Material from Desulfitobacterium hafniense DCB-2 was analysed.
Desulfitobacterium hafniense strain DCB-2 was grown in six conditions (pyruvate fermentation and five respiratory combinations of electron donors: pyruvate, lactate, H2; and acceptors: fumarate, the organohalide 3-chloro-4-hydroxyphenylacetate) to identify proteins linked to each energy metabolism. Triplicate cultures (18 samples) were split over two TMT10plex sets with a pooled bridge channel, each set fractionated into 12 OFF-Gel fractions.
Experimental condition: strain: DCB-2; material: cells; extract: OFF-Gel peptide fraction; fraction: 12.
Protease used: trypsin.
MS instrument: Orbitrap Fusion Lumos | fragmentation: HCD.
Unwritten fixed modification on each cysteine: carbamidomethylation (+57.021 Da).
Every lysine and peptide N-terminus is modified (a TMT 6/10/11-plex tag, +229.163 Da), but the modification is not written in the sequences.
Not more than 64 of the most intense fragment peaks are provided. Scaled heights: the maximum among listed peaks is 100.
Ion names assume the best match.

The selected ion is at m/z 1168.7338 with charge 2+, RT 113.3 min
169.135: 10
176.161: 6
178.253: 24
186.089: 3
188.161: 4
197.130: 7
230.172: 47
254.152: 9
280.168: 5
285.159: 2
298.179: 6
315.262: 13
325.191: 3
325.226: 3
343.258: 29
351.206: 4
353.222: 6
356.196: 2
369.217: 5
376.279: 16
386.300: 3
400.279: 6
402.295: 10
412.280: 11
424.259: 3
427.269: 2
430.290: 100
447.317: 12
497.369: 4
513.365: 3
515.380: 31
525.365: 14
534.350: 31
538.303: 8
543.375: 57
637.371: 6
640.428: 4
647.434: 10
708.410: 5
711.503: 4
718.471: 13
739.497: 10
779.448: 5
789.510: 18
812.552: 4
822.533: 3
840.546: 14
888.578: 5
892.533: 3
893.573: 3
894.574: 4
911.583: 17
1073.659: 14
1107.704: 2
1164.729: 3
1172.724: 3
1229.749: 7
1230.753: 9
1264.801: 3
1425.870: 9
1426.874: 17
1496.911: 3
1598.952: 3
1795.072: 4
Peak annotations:
| m/z | ion |
|---|---|
| 169.135 | PV-CO internal |
| 186.089 | GQ internal |
| 197.130 | PV internal |
| 230.172 | tag ion |
| 254.152 | PVG internal |
| 280.168 | SIP-H2O internal |
| 285.159 | VGQ internal |
| 298.179 | SIP internal |
| 315.262 | a1 |
| 325.191 | APVG internal |
| 343.258 | b1 |
| 353.222 | PVGV internal |
| 356.196 | GQVA internal |
| 369.217 | PVTA internal |
| 376.279 | y1 |
| 402.295 | a2 |
| 412.280 | b2-H2O |
| 430.290 | b2 |
| 447.317 | y2 |
| 515.380 | a3 |
| 525.365 | b3-H2O |
| 534.350 | y3 |
| 538.303 | PVGVGQ internal |
| 543.375 | b3 |
| 640.428 | b4 |
| 647.434 | y4 |
| 711.503 | a5 |
| 718.471 | y5 |
| 739.497 | b5 |
| 789.510 | y6 |
| 812.552 | a6 |
| 822.533 | b6-H2O |
| 840.546 | b6 |
| 888.578 | y7 |
| 893.573 | b7-H2O |
| 894.574 | b7-H2O isotope |
| 911.583 | b7 |
| 1073.659 | y9 |
| 1107.704 | b9 |
| 1164.729 | b10 |
| 1172.724 | y10 |
| 1229.749 | y11 |
| 1230.753 | y11 isotope |
| 1425.870 | y13 |
| 1496.911 | y14 |
Match: LSIPVTAPVGVGQVAAISAK (confident)
Mods: only the fixed ones
Chemical formula: C101[13C]8H188N24[15N]2O29
Calculated monoisotopic mass: 2335.4245 Da
Precursor error: +12.2 ppm
Explained intensity: 85%
Cleavages seen: 17 of 19
Protein: 60 kDa chaperonin (Dhaf_0735, B8FW13)
Species: Desulfitobacterium hafniense
Observed mass: 2335.453 Da
Order taken from the database: P8-V9, G12-Q13